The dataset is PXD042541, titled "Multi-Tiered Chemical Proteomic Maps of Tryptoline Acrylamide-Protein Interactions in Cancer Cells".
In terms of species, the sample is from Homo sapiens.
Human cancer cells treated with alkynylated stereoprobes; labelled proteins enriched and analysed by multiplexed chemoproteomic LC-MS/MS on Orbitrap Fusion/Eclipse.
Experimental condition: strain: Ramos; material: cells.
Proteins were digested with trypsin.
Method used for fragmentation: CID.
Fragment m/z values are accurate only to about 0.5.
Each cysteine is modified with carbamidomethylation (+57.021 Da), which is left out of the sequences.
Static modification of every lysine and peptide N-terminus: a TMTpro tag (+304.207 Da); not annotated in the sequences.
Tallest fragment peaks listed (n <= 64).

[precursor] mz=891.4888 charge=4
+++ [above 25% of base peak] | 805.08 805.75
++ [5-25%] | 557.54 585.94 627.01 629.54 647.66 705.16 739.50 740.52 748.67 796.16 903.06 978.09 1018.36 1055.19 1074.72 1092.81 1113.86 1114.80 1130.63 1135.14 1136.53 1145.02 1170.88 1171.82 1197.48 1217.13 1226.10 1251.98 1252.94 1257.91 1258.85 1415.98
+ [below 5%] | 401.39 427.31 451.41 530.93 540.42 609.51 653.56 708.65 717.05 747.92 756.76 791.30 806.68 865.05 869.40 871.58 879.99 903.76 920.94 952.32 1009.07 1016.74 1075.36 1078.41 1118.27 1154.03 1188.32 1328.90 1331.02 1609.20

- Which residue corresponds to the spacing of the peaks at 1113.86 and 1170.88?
  The residue mass of glycine (G) is 57.02, which matches the gap of 57.02.

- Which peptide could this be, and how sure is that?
  GLGSELKDSIPVTELSASGPFESHDLLR
Probability correct: 0.99
Alternative assignments: none close

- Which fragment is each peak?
  557.54 [y9++], 629.54 [y11++], 647.66 [b7++], 653.56 [y5], 705.16 [b8++], 708.65 [y13++], 748.67 [b5], 805.08 [b10++], 1016.74 [y8], 1018.36 [b14++], 1055.19 [b25+++], 1078.41 [y20++], 1113.86 [y9], 1114.80 [y9 13C], 1130.63 [b27+++], 1154.03 [b17++], 1170.88 [y10], 1171.82 [y10 13C], 1197.48 [b18++], 1226.10 [b19++], 1257.91 [y11], 1258.85 [y11 13C], 1328.90 [y12], 1415.98 [y13], 1609.20 [b10]

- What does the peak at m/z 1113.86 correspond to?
  The peak at m/z 1113.86 is the ion y9, which here means the last 9 residues (PFESHDLLR), charge 1+.

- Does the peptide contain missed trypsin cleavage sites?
  The peptide has 1, after K7.